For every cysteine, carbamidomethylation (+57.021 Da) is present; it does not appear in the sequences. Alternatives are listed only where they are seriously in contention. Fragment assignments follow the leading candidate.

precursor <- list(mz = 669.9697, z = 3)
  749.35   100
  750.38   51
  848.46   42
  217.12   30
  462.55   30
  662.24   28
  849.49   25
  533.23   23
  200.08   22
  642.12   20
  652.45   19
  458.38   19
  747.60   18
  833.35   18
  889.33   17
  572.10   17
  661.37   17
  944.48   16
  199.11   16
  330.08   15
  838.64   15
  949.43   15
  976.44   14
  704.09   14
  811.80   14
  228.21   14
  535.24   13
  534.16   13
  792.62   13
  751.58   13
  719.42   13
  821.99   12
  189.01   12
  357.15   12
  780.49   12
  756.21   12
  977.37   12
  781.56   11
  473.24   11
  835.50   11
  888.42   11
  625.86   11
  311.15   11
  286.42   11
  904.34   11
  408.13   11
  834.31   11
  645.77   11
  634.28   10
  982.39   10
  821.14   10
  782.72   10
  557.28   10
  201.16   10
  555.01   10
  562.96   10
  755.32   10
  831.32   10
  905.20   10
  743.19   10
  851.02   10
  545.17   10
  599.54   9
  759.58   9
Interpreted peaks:
533.23	y5
662.24	y6
749.35	y7
848.46	y8
976.44	y9
217.12	b2
330.08	b3
833.35	b7
904.34	b8
838.64	b15++
199.11	b2-H2O
750.38	y7 13C
834.31	b7 13C
849.49	y8 13C
Potential peptides:
1) SELQDMEAQQVSEAESAR, probability 99%
Modified residues: none
Elemental formula: C79H130N24O35S
Monoisotopic mass: 2006.8851 Da
Cleavages seen: 10 of 17
Source protein: Golgin subfamily A member 5 (Golga5, Q9QYE6)

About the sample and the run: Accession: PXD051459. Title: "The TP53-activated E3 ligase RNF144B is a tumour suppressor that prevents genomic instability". The sample originates from Mus musculus. Conditions of this sample: material: oncogene-expressing (E1A, HRas G12V) mouse embryonic fibroblasts; genotype: Rnf144b knockdown (shRNA); medium: DMEM with 10% FBS. The sample was digested using trypsin. Instrument: Orbitrap Eclipse, HCD. Fragments were measured at unit resolution, so match them within 0.5 m/z.